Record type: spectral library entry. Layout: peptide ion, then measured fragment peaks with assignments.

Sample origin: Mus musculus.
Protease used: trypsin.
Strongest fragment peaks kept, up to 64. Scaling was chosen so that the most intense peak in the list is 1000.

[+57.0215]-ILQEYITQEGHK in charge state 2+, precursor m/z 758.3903
202.1182[161]|243.0910[156]|256.1906[168]|
258.0975[108]|267.1140[113]|284.1852[155]|
399.0616[146]|412.2596[172] <b3>|451.2286[172]|
453.2117[131] <y4-NH3>|453.2251[143]|513.2983[135] <a4>|
520.2200[172]|541.2928[672] <b4>|541.3143[137]|
564.7709[155]|581.2580[211] <y5-NH3>|587.2756[180]|
598.3004[112] <y5>|599.2921[167]|607.7911[108] <y10-H2O^2>|
608.7983[121]|616.7928[223] <y10^2>|618.2587[113]|
621.8003[138]|632.2969[140]|664.3459[141] <y11-H2O^2>|
664.8179[111]|664.8340[114] <y11-NH3^2>|673.8287[143]|
673.8409[128]|685.3353[184] <b11^2>|686.2614[133]|
694.3105[111]|699.3329[689] <y6>|700.3491[183]|
708.3184[190]|708.8157[264]|708.8323[111]|
733.3099[159]|736.3807[209]|741.3867[169]|
748.8911[144]|777.4223[129]|812.4240[139] <y7>|
813.3934[119]|813.4292[178]|874.4000[173]|
892.4159[118]|975.4887[1000] <y8>|1017.5419[189]|
1086.4993[189] <y9-H2O>|1104.5121[116]|1104.5339[390] <y9>|
1105.5055[150]|1105.5294[444] <y9 13C>|1114.5812[148]|
1194.1067[121]|1215.5573[275] <y10-NH3>|1232.5759[557] <y10>|
1233.6080[130]|1345.6588[161] <y11>|1345.6915[172]|
1346.6672[248] <y11 13C>
Reliability: 90%